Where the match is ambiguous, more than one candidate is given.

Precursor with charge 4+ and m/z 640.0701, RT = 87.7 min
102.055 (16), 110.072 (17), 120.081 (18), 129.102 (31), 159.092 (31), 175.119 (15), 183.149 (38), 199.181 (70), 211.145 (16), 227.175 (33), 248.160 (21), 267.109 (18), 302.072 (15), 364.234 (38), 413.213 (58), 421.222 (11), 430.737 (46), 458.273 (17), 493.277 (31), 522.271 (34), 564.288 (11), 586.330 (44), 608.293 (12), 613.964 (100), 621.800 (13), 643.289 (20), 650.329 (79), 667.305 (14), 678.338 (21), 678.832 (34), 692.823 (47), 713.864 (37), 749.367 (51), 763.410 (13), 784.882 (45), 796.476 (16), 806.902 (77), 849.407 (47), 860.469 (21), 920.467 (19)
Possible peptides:
* LKDDLDHTW(+31.99)EVLAEPIQTVM(+15.99)R (confidence 75%)
Explained peaks:
102.055 16 imm E
110.072 17 imm H
120.081 18 n/a
129.102 31 n/a
159.092 31 imm W
175.119 15 y1
183.149 38 n/a
199.181 70 n/a
211.145 16 n/a
227.175 33 n/a
248.160 21 n/a
267.109 18 n/a
302.072 15 n/a
364.234 38 n/a
413.213 58 n/a
421.222 11 y3
430.737 46 y7^2
458.273 17 y4-CH4SO
493.277 31 n/a
522.271 34 y4
564.288 11 n/a
586.330 44 y5-CH4SO
608.293 12 n/a
613.964 100 n/a
621.800 13 n/a
643.289 20 b10^2
650.329 79 y5
667.305 14 n/a
678.338 21 n/a
678.832 34 n/a
692.823 47 b11^2
713.864 37 n/a
749.367 51 b12^2
763.410 13 y6
784.882 45 b13^2
796.476 16 n/a
806.902 77 n/a
849.407 47 b14^2
860.469 21 y7
920.467 19 n/a

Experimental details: The origin of the sample is Arabidopsis thaliana. The sample: strain: Columbia-0; genotype: wild type. Cleaved with trypsin. MS/MS on Q Exactive HF, fragmentation by HCD.